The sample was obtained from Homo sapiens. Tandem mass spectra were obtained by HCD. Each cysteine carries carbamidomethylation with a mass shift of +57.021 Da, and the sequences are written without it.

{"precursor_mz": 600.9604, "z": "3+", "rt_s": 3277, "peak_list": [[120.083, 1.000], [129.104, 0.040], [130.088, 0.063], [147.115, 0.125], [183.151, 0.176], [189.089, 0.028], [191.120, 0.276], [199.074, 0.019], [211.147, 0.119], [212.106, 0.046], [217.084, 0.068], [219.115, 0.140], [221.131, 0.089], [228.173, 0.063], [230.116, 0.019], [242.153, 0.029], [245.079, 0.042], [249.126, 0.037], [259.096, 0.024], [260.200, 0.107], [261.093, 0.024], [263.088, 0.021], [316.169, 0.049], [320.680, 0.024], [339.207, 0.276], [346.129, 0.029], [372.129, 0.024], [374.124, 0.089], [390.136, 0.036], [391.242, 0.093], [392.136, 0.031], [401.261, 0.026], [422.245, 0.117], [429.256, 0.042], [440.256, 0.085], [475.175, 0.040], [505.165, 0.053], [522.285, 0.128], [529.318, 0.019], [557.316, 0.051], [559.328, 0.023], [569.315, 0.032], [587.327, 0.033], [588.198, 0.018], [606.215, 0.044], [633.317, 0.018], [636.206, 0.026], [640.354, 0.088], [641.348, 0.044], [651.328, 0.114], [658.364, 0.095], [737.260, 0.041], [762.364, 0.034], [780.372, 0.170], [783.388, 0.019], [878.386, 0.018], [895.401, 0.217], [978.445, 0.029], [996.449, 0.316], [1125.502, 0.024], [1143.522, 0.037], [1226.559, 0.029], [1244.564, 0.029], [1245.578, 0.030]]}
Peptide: FAPLQTFTDEEMMIK [near certain, 99%]
Modifications: none | Elemental formula: C81H125N17O25S2 | Calculated mass: 1799.8474 Da | Precursor mass error: +6.6 ppm | Intensity explained: 90% | Cleavages seen: 13 of 14 | Protein match: Short/branched chain specific acyl-CoA dehydrogenase, mitochondrial (ACADSB, P45954) | Residues: 51-65
Fragment matches: 120.083 -> imm. F, 129.104 -> y1-H2O, 130.088 -> y1-NH3, 147.115 -> y1, 183.151 -> int. PL-CO, 189.089 -> int. TD-CO, 191.120 -> a2, 199.074 -> int. TD-H2O, 211.147 -> int. PL, 212.106 -> int. QT-H2O, 217.084 -> int. TD, 219.115 -> b2, 221.131 -> int. TF-CO, 230.116 -> int. QT, 242.153 -> int. LQ, 245.079 -> int. DE, 249.126 -> int. TF, 259.096 -> int. EE, 260.200 -> y2, 261.093 -> int. EM, 316.169 -> b3, 339.207 -> int. PLQ, 346.129 -> int. TDE, 372.129 -> int. EEM-H2O, 374.124 -> int. DEE, 390.136 -> int. EEM, 391.242 -> y3, 392.136 -> int. EMM, 401.261 -> a4, 429.256 -> b4, 440.256 -> int. PLQT, 475.175 -> int. TDEE, 505.165 -> int. DEEM, 522.285 -> y4, 529.318 -> a5, 557.316 -> b5, 587.327 -> int. PLQTF, 633.317 -> y5-H2O, 640.354 -> b6-H2O, 651.328 -> y5, 658.364 -> b6, 762.364 -> y6-H2O, 780.372 -> y6, 895.401 -> y7, 978.445 -> y8-H2O, 996.449 -> y8, 1125.502 -> y9-H2O, 1143.522 -> y9, 1226.559 -> y10-H2O, 1244.564 -> y10